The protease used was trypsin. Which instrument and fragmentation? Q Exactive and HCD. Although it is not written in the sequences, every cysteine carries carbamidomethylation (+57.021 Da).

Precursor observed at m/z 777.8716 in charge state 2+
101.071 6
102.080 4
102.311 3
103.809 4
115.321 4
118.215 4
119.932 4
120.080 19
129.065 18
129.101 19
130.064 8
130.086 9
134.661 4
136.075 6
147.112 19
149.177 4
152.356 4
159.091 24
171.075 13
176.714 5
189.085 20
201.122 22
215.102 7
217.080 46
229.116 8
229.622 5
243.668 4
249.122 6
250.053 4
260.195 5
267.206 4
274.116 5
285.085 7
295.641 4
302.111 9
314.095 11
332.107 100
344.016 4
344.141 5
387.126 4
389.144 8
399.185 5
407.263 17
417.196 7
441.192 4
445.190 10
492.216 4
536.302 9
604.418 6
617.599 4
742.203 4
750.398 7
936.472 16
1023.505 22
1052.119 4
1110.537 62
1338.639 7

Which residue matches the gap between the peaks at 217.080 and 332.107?
With a residue mass of 115.027, aspartate (D) matches the gap of 115.027.

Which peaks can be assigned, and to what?
- imm. F, 120.080
- y1-18, 129.101
- y1-17, 130.086
- y1, 147.112
- imm. W, 159.091
- a2, 189.085
- int(IS), 201.122
- int(DV), 215.102
- b2, 217.080
- int(DI), 229.116
- y2, 260.195
- int(SW), 274.116
- int(WD), 302.111
- b3-18, 314.095
- b3, 332.107
- int(DDI), 344.141
- int(SWD), 389.144
- y3, 407.263
- a4, 417.196
- b4, 445.190
- y4, 536.302
- y6, 750.398
- y7, 936.472
- y8, 1023.505
- y9, 1110.537
- y11, 1338.639

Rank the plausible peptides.
TDDISSWDVEFLK - high

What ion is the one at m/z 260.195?
The ion y2 accounts for m/z 260.195: the last 2 residues (LK), charge 1+.

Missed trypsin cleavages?
Missed sites: 0.